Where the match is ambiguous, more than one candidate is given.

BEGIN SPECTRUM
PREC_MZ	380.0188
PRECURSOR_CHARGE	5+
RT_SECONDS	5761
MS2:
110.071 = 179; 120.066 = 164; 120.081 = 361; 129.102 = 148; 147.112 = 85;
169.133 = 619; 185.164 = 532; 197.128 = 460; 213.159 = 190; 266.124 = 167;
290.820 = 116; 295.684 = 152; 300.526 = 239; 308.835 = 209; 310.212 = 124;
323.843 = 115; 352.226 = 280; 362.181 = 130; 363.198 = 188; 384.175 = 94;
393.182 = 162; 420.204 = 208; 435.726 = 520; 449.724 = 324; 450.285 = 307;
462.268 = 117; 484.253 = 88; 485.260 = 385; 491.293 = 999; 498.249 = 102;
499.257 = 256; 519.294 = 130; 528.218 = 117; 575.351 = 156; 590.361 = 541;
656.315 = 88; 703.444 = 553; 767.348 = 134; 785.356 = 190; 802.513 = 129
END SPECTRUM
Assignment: AGHFDKEIVPVLVSTRK, 99%
Mods: none; Molecular formula: C86H142N24O24; Monoisotopic mass: 1895.0629 Da; Error: -2.8 ppm; Bond coverage: 11 of 16; Protein match: Acetyl-CoA acetyltransferase, cytosolic (ACAT2, Q9BWD1); Observed mass: 1895.058 Da; Residues the ladder does not order: A1-H3, F4-D5, S14-R16
Marked peaks: Imm-H 110.071, Imm-F 120.081, y1-18 129.102, y1 147.112, int(VP-28) 169.133, int(IV-28) 185.164, int(VP) 197.128, int(IV) 213.159, b3 266.124, y5(2+) 295.684, y8(3+) 300.526, int(IVP) 310.212, y6(2+) 352.226, b7-18(2+) 384.175, b7(2+) 393.182, b8(2+) 449.724, y8(2+) 450.285, y4 491.293, b9(2+) 499.257, b5 528.218, y5 590.361, b6 656.315, y6 703.444, b7-18 767.348, b7 785.356, y7 802.513

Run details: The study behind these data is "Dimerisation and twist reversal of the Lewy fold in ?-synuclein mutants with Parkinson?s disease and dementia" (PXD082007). Organism of origin: Homo sapiens. The sample: material: brain; extract: sarkosyl-insoluble fraction; method: label-free LC-MS/MS, Q Exactive Plus. Peptides were generated by digestion with trypsin. The peptide ions were fragmented by HCD.